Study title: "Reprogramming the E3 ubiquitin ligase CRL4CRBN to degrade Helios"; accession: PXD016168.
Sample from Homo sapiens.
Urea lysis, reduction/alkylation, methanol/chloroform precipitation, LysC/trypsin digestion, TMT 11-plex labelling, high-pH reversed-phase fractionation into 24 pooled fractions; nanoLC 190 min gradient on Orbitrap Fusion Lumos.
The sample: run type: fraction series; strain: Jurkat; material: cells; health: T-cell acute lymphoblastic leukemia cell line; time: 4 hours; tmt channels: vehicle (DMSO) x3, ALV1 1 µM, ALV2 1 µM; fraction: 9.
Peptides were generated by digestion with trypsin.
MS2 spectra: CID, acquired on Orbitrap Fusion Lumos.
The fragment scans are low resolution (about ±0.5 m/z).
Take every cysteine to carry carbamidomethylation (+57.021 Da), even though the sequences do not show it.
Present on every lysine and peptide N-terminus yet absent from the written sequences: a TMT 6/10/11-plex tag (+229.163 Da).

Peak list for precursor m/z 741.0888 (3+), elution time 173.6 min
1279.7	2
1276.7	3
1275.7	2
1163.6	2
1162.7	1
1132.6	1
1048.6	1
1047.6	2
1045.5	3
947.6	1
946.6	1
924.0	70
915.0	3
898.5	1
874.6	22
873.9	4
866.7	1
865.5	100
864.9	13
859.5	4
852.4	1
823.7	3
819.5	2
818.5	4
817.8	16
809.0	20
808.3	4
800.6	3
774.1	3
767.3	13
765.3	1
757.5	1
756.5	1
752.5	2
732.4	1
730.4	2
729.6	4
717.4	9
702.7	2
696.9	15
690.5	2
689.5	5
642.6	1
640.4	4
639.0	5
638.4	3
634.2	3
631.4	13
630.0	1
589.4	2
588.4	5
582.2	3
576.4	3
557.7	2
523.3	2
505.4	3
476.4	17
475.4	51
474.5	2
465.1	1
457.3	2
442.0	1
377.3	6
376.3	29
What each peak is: y1 +K 376.3, y2 +V 475.4, y9(2+) 582.2, b14-18(2+) 800.6, b15-18(2+) 864.9, a4 689.5, b4 or y12(2+) 717.4, y14-18(2+) or y14-17(2+) 817.8, y1+i 377.3, y2+i 476.4
Best match: NIIFATGISEPSASEVK, 90%
Calculated monoisotopic mass: 2220.2407 Da
Share of listed intensity explained: 29%
Backbone bonds with an ion: 3 of 16
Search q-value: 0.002